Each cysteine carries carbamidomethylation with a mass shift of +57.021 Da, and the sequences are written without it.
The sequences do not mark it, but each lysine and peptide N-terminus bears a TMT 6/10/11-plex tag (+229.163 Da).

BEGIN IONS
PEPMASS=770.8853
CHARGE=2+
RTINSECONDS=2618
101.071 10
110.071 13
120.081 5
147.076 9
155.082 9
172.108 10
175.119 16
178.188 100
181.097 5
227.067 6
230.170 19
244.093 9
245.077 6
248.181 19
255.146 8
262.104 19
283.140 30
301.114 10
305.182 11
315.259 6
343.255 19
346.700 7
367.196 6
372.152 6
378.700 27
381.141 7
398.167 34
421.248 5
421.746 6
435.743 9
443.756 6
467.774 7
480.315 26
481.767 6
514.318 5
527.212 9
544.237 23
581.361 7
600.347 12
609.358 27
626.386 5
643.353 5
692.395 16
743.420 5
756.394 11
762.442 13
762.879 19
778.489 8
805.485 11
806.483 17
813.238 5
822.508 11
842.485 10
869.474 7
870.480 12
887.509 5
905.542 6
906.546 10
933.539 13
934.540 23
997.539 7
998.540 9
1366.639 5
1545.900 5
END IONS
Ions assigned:
147.076: y1
262.104: y2
544.237: y5
343.255: b1
480.315: b2
609.358: b3
756.394: b4
869.474: b5
997.539: b6
244.093: y2-H2O
245.077: y2-NH3
372.152: y3-H2O
527.212: y5-NH3
692.395: b4-CH4SO
933.539: b6-CH4SO
315.259: a1
581.361: a3
283.140: internal QPG
301.114: internal GQD
398.167: internal PGQD
101.071: imm Q
110.071: imm H
230.170: intact tag
Putative peptide: IHEM[Oxidation]LQPGQDQ, secure, 99%
Formula: C62[13C]4H106N17[15N]O22S | Intensity explained: 41% | Backbone bonds with an ion: 8 of 10 | Precursor neutral mass: 1539.756 Da

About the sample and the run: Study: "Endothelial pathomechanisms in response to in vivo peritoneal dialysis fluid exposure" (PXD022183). The sample analysed here came from Homo sapiens. Digestion protease: trypsin. Fragmentation by HCD; spectra measured on Q Exactive.